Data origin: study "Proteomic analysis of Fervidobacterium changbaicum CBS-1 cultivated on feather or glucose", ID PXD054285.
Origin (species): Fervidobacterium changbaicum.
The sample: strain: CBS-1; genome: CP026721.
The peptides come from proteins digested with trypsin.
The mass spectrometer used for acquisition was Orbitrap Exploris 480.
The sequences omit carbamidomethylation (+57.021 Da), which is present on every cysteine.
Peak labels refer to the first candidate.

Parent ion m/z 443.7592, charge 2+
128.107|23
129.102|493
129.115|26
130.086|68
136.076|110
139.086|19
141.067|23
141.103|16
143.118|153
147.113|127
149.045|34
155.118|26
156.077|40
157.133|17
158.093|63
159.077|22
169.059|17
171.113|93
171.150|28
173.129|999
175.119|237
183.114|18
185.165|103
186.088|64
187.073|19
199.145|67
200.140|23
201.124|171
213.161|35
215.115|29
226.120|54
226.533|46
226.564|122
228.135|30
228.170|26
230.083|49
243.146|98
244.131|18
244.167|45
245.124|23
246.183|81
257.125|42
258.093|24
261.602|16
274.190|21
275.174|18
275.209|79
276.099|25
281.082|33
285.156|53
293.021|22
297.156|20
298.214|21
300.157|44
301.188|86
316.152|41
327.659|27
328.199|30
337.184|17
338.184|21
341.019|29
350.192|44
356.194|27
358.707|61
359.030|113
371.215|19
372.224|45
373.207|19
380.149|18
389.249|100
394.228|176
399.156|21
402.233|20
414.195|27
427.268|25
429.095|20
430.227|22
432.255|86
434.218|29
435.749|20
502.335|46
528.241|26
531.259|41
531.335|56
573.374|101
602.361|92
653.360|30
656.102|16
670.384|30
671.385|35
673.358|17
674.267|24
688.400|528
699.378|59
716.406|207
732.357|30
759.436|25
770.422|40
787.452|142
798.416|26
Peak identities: 175.119 is y1, 432.255 is y3, 602.361 is y5, 716.406 is y6, 358.707 is y6++, 394.228 is y7++, 171.113 is b2, 285.156 is b3, 356.194 is b4, 158.093 is y1-NH3, 699.378 is y6-NH3, 350.192 is y6-NH3++, 770.422 is y7-NH3, 338.184 is b4-H2O, 143.118 is a2, 328.199 is a4, 257.125 is internal ANA, 129.115 is Imm-R
Sequences that fit:
#1 VANAVKER (confident)
Mods: none; Elemental formula: C37H67N13O12; Share of listed intensity explained: 22%; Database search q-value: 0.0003; Neutral mass: 885.504 Da